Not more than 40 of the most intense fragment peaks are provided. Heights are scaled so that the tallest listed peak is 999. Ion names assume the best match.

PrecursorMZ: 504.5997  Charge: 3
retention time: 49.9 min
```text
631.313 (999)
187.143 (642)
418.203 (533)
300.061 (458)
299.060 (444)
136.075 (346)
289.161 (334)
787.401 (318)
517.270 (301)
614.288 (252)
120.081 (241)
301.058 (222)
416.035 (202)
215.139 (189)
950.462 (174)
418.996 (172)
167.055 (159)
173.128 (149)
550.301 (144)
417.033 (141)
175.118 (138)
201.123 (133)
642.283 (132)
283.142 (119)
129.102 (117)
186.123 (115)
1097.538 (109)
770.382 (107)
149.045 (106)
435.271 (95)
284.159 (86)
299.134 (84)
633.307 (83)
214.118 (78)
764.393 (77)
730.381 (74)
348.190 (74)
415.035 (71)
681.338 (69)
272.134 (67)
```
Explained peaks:
* 175.118 = y1+
* 289.161 = y2+
* 418.203 = y3+
* 517.270 = y4+
* 631.313 = y5+
* 730.381 = y6+
* 787.401 = y7+
* 950.462 = y8+
* 1097.538 = y9+
* 215.139 = b2+
* 272.134 = y2-NH3+
* 614.288 = y5-NH3+
* 770.382 = y7-NH3+
* 284.159 = b3-H2O+
* 764.393 = b7-H2O+
* 187.143 = a2+
* 173.128 = int(LS-CO)
* 186.123 = int(VN-CO)
* 201.123 = int(LS)
* 214.118 = int(VN)
* 348.190 = int(SLF)
* 120.081 = immonium F
* 136.075 = immonium Y
Possible sequences: {"TLSLFYGVNVENR": 0.99}
PTMs: none
Formula: C68H106N18O21
Monoisotopic mass: 1510.7780 Da
Explained intensity: 66%
Backbone bonds with an ion: 10 of 12
Protein: MORC family CW-type zinc finger protein 1 (MORC1, Q86VD1)
Position in protein: 351-363
Organism: Homo sapiens
Order not fixed by the main ion series: T1-L2, S3-L4

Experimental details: The material is from Homo sapiens. Cleavage enzyme: trypsin. Ions fragmented via HCD.